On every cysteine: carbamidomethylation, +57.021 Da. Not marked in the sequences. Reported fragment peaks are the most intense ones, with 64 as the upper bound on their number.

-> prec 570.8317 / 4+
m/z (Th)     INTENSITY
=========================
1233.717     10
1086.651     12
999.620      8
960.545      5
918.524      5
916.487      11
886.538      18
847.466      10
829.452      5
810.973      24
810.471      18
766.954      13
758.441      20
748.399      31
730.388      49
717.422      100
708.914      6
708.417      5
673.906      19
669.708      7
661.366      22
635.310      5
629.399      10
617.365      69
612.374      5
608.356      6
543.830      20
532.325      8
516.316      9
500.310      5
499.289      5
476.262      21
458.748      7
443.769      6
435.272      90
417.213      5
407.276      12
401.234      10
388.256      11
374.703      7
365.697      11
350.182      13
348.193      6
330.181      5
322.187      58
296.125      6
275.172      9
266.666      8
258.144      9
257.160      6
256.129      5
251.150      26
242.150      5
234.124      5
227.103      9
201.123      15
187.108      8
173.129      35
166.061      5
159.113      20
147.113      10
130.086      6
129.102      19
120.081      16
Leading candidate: IHALPESVSIFSLKEIQLQK
ID confidence: 0.99
Calculated monoisotopic mass: 2279.2889 Da; Error: +3.8 ppm; Bonds covered: 18 of 19; Neutral mass: 2279.298 Da; Order taken from the database: I1-H2
Peak annotations:
120.081	immonium F
129.102	y(1)-H2O
130.086	y(1)-NH3
147.113	y(1)
159.113	int SV-CO
173.129	int SI-CO
187.108	int SV
201.123	int SI
227.103	int PE
242.150	int IQ
251.150	b(2)
257.160	y(2)-H2O
258.144	y(2)-NH3
266.666	b(5) 2+
275.172	y(2)
322.187	b(3)
330.181	int SIF-H2O
348.193	int SIF
365.697	b(7)-H2O 2+
374.703	b(7) 2+
388.256	y(3)
407.276	a(4)
435.272	b(4)
443.769	y(7) 2+
458.748	b(9)-H2O 2+
499.289	y(4)-NH3
500.310	y(8) 2+
516.316	y(4)
532.325	b(5)
543.830	y(9) 2+
608.356	y(10)-H2O 2+
612.374	y(5)-NH3
617.365	y(10) 2+
629.399	y(5)
661.366	b(6)
673.906	y(11) 2+
708.417	y(12)-H2O 2+
708.914	y(12)-NH3 2+
717.422	y(12) 2+
730.388	b(7)-H2O
748.399	b(7)
758.441	y(6)
766.954	y(13) 2+
810.471	y(14) 2+
810.973	y(14) 2+ M+1
829.452	b(8)-H2O
847.466	b(8)
886.538	y(7)
916.487	b(9)-H2O
999.620	y(8)
1086.651	y(9)
1233.717	y(10)

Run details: The sample derives from Homo sapiens. Proteolysis was carried out with trypsin. Fragmentation type: HCD.